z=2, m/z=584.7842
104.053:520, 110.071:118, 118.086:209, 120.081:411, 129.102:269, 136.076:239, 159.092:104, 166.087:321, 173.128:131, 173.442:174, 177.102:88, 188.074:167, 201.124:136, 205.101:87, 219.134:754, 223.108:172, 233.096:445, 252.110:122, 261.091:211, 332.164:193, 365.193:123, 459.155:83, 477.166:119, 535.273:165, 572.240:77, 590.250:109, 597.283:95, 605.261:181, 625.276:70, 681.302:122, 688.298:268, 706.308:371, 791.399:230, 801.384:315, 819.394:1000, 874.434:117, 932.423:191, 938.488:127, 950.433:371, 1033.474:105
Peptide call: KTMEDTLMTV
Confidence: near certain
Chemical formula: C48H85N11O18S2
Share of listed intensity explained: 63%
Bonds covered: 5 of 9
From protein: Arfaptin-2 (ARFIP2, P53365)
Residues: 216-225
Protein's organism: Homo sapiens
Precursor neutral mass: 1167.554 Da
Explained peaks: 104.053 -> Imm-M | 118.086 -> y1 | 201.124 -> y2-18 | 205.101 -> TM-28 internal | 219.134 -> y2 | 233.096 -> TM internal | 261.091 -> ME internal | 332.164 -> y3-18 | 477.166 -> TMED internal | 605.261 -> b5 | 688.298 -> b6-18 | 706.308 -> b6 | 791.399 -> a7 | 801.384 -> b7-18 | 819.394 -> b7 | 932.423 -> b8-18 | 950.433 -> b8 | 1033.474 -> b9-18

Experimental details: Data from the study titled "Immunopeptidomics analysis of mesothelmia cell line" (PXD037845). Sample: Homo sapiens. Prep note: protease digestion skipped. Instrument = Orbitrap Fusion.